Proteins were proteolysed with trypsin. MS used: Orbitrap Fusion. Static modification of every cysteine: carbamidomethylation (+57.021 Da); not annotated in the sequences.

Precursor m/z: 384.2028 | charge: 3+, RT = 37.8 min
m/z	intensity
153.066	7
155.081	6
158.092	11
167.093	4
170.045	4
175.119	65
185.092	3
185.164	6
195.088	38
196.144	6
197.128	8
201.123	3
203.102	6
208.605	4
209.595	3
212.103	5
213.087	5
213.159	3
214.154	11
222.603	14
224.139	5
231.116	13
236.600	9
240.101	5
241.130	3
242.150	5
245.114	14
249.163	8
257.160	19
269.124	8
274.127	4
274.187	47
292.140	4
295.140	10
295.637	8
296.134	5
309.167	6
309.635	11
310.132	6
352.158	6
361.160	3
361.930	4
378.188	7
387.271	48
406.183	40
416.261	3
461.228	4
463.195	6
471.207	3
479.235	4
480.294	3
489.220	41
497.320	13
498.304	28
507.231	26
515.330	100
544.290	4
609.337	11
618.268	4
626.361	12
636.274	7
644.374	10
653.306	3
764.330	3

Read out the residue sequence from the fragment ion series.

The neutral mass calculated from the precursor m/z 384.2028 and charge 3+ is 1149.587 Da.

y ladder, read from the C-terminal end, beginning with water plus a proton (19.018):
y1 175.119: +156.101 = R
y2 274.187: +99.068 = V
y3 387.271: +113.084 = L/I
y4 515.330: +128.059 = Q
y5 644.374: +129.044 = E
Gap between the last y ion and the whole peptide (MH+): 506.22 = a gap that this step does not resolve

Beginning at a proton (1.007), read the b ions from the N-terminus:
b2 195.088: +194.081 = a gap that could be G + H
b3 292.140: +97.052 = P
b4 406.183: +114.043 = N
b5 507.231: +101.048 = T
b6 636.274: +129.043 = E
b7 764.330: +128.056 = Q
Remaining mass between the last b ion and MH+ - H2O: 368.25 = a gap that this step does not resolve

The steps fix {194.081}PNTEQLVR, where a mass stands for residues that they leave open. Read L as L or I.

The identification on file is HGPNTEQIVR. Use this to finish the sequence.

Gap 194.081 -> HG (194.080)
Whole peptide: calculated 1149.589 Da, measured 1149.587.

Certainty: 0.99
Fragment assignments: y1+ at 175.119, y2+ at 274.187, y3+ at 387.271, y4+ at 515.330, y5+ at 644.374, b2+ at 195.088, b3+ at 292.140, b4+ at 406.183, b5+ at 507.231, b6+ at 636.274, b7+ at 764.330, y1-NH3+ at 158.092, y2-NH3+ at 257.160, y4-H2O+ at 497.320, y4-NH3+ at 498.304, y5-H2O+ at 626.361, b3-H2O+ at 274.127, b5-H2O+ at 489.220, b5-H2O++ at 245.114, b6-H2O+ at 618.268, b6-H2O++ at 309.635, a2+ at 167.093, a4+ at 378.188, a5+ at 479.235, GP internal at 155.081, IV-CO internal at 185.164, PN internal at 212.103, IV internal at 213.159, QI-CO internal at 214.154, QI internal at 242.150, GPN internal at 269.124